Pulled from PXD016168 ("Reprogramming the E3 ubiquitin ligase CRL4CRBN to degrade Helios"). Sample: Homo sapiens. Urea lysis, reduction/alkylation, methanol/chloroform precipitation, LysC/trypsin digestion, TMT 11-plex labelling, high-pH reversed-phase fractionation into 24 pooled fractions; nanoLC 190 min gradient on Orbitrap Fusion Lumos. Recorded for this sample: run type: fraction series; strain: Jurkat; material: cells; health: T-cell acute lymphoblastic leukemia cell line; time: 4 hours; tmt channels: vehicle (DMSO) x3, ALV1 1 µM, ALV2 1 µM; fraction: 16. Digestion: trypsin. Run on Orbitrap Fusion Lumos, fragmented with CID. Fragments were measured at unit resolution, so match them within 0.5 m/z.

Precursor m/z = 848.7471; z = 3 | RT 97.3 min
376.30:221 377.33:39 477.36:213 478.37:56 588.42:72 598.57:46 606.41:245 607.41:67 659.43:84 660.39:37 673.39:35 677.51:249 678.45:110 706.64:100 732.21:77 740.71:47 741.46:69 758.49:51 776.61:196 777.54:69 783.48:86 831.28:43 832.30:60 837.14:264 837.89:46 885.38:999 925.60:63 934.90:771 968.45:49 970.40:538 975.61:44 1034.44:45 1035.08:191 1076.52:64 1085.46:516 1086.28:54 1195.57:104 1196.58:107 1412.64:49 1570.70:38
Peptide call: [TMT6plex]-SDMM[Oxidation]EENIDTSAQAVAETK[TMT6plex]
Confidence in the match: 0.55
Not ruled out: [TMT6plex]-SDM[Oxidation]MEENIDTSAQAVAETK[TMT6plex] (confidence 0.45)
Same sequence; the site is what is uncertain.
Protein: High mobility group nucleosome-binding domain-containing protein 5 (HMGN5, P82970)
Location: 49-67
Peak assignments for the leading candidate: [(376.30, "y1"), (377.33, "y1 iso1"), (477.36, "y2"), (478.37, "y2 iso1"), (588.42, "y3-H2O"), (606.41, "y3"), (607.41, "y3 iso1"), (659.43, "y4-H2O"), (677.51, "y4"), (678.45, "y4 iso1"), (706.64, "b10++"), (732.21, "y12++"), (758.49, "y5-H2O"), (776.61, "y5"), (777.54, "y5 iso1"), (885.38, "b14++"), (925.60, "b15-H2O++"), (934.90, "b15++"), (968.45, "b6"), (970.40, "b16++"), (975.61, "y7"), (1034.44, "b17++"), (1085.46, "b18++"), (1195.57, "b8")]